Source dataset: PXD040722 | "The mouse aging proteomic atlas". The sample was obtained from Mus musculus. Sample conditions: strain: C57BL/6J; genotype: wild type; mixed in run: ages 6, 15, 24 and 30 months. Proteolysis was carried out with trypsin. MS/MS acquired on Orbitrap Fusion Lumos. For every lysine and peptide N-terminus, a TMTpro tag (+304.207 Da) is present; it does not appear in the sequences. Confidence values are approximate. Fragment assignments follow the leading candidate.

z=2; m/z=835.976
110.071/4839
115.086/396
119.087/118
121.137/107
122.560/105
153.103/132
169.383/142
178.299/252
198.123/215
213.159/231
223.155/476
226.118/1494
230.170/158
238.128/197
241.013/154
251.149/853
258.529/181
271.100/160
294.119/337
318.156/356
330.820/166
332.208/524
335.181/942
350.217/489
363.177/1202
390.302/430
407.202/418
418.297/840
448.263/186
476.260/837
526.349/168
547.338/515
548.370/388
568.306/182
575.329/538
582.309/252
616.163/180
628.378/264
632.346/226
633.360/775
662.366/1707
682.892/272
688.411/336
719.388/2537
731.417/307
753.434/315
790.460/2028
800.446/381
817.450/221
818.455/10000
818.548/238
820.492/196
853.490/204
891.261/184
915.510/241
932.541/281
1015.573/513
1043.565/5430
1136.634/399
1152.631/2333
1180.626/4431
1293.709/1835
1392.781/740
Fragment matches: b5 = 818.455; b7 = 1043.565; Imm-H = 110.071; b8 = 1180.626; b4 = 719.388; a8 = 1152.631; a5 = 790.460; b9 = 1293.709; b3 = 662.366; internal PQ = 226.118; internal PQH = 363.177; internal HL = 251.149; b1 = 418.297; internal PQHL = 476.260; b10 = 1392.781; internal PQHLV = 575.329; b2 = 547.338; a7 = 1015.573; internal HLV = 350.217; internal HL-CO = 223.155; a1 = 390.302; b5-H2O = 800.446; internal PQHLVL = 688.411; b11^2 = 753.434; y5 = 628.378; b8-NH3^2 = 582.309; b6 = 915.510; internal LV = 213.159; internal PQ-CO = 198.123; y7 = 853.490
Top candidate: IEDGVPQHLVLF [very strong]
Modified residues: only the fixed ones
Chemical formula: C72[13C]7H124N16[15N]2O21
Calculated monoisotopic mass: 1669.9364 Da
Explained intensity: 84%
Cleavages seen: 11 of 11
Species: Mus musculus
Order not shown by the fragments: none